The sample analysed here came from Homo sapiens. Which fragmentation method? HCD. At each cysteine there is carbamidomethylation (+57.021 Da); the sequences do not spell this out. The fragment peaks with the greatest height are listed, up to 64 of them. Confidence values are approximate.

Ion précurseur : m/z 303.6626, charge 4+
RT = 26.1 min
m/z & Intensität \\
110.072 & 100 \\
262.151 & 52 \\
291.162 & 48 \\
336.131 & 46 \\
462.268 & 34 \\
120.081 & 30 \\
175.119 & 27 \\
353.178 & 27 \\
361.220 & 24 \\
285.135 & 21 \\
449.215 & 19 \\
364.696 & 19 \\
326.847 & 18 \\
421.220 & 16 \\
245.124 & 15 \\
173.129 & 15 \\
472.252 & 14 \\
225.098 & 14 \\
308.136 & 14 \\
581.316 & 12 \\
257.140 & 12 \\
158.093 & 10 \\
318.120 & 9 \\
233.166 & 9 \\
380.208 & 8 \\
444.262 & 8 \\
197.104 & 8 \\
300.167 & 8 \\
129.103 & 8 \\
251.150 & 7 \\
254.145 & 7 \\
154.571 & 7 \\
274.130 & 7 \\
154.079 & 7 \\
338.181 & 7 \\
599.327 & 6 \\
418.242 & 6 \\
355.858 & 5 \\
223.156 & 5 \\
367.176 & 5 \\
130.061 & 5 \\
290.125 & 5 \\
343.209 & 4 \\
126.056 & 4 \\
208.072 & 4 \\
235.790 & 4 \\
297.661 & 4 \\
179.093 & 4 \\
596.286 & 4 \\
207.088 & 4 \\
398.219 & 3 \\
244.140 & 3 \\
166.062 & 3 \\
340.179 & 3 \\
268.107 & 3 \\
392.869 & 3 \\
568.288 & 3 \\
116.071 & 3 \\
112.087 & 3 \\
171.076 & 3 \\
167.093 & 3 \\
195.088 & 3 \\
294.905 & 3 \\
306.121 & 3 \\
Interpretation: QSHLFHTVSR (prob. 0.99)
Modifications: none | Chemical formula: C53H82N18O15 | Precursor mass error: +0.5 ppm | From protein: Carbohydrate sulfotransferase 9 (CHST9, Q7L1S5) | Position in protein: 196-205 | Taxon: Homo sapiens | Neutral mass: 1210.621 Da | Residues whose order the peaks leave open: Q1-F5
Marked peaks: immonium H = 110.072, immonium R-NH3 = 112.087, immonium F = 120.081, y1-NH3 = 158.093, y1 = 175.119, internal SH-CO = 197.104, internal SH-H2O = 207.088, internal HL-CO = 223.156, internal SH = 225.098, y2-H2O = 244.140, y2-NH3 = 245.124, internal HL = 251.150, internal FH-CO = 257.140, y2 = 262.151, internal FH = 285.135, y5-H2O^2 = 291.162, y5^2 = 300.167, b3-NH3 = 336.131, internal SHL = 338.181, y3-H2O = 343.209, y3 = 361.220, y6-H2O^2 = 364.696, b6-NH3^2 = 367.176, internal HLF = 398.219, y4-H2O = 444.262, b4-NH3 = 449.215, y4 = 462.268, y5-H2O = 581.316, b5-NH3 = 596.286, y5 = 599.327